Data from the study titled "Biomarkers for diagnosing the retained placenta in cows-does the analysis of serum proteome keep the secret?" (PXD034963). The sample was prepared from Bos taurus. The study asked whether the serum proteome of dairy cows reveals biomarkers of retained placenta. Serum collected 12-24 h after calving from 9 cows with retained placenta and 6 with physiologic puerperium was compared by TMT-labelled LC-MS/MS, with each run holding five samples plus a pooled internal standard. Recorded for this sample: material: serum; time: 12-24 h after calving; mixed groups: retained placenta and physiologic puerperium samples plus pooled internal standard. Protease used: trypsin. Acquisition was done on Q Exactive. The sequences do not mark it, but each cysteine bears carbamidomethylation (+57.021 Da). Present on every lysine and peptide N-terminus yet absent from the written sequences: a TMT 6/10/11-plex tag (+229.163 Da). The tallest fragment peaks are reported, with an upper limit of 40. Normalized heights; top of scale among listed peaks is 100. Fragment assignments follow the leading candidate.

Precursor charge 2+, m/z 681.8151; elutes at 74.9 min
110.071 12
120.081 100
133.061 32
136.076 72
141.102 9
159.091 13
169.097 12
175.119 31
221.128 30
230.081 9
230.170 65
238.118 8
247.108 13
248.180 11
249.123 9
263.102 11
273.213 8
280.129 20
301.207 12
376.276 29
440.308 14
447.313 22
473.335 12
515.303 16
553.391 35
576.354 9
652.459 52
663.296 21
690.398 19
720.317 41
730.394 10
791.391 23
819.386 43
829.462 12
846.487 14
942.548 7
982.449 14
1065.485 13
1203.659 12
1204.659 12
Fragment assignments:
- 133.061: y1
- 280.129: y2
- 663.296: b4
- 720.317: b5
- 819.386: b6
- 982.449: b7
- 263.102: y2-NH3
- 1065.485: b8-H2O
- 791.391: a6
- 221.128: int(TF-CO)
- 249.123: int(TF)
- 120.081: Imm-F
- 136.076: Imm-Y
- 230.170: intact tag
Suggested sequence: TCGDGVYTFN (99%)
Chemical formula: C56[13C]4H88N13[15N]O20S
Theoretical neutral mass: 1361.6125 Da
Mass error: +2.3 ppm
Bonds covered: 6 of 9
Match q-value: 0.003
Protein match: Haptoglobin (HP, Q2TBU0)
Observed mass: 1361.616 Da